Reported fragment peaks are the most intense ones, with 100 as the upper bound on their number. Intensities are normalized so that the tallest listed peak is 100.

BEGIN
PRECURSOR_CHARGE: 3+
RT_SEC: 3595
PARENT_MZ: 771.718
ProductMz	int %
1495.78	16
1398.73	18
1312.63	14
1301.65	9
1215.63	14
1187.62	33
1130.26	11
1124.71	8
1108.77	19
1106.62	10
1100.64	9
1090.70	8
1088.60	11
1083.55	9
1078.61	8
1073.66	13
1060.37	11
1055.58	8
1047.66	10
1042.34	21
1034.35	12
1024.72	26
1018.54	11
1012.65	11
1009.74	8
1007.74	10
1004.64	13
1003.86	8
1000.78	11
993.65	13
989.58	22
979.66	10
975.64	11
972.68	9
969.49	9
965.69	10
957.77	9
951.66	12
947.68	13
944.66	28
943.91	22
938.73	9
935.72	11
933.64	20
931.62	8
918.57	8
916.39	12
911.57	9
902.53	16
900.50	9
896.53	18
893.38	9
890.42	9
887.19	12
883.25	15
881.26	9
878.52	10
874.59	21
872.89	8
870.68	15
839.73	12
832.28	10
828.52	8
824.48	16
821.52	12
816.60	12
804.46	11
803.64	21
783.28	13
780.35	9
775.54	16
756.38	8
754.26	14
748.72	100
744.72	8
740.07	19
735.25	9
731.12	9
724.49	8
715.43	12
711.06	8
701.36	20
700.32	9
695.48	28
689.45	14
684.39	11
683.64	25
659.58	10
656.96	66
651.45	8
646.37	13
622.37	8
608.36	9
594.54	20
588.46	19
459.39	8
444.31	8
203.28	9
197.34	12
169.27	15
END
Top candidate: MVPVFDEPPNPTDVEETLKR
Confidence in the match: 99%
Modifications: none
Calculated monoisotopic mass: 2312.1358 Da
Cleavages seen: 14 of 19
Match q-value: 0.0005
From protein: Tropomodulin-3-like isoform X1 (LOC110077225, A0ABM5EYX4)
Residues: 175-194
Neutral mass: 2312.132 Da
Order not fixed by the main ion series: M1-V2, E16-R20
Fragment annotation:
- 594.54: y10++
- 646.37: y5
- 651.45: y11++
- 656.96: y17-H2O+++
- 689.45: b6
- 748.72: y13++
- 775.54: y6
- 870.68: y15++
- 874.59: y7
- 943.91: y16++
- 989.58: y8
- 993.65: y17++
- 1042.34: y18++
- 1090.70: y9
- 1187.62: y10
- 1301.65: y11
- 1398.73: y12
- 1495.78: y13

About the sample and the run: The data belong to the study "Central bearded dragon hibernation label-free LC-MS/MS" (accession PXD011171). The sample comes from Pogona vitticeps. For digestion, trypsin was used. Recorded on Orbitrap Fusion Lumos. Fragments were measured at unit resolution, so match them within 0.5 m/z.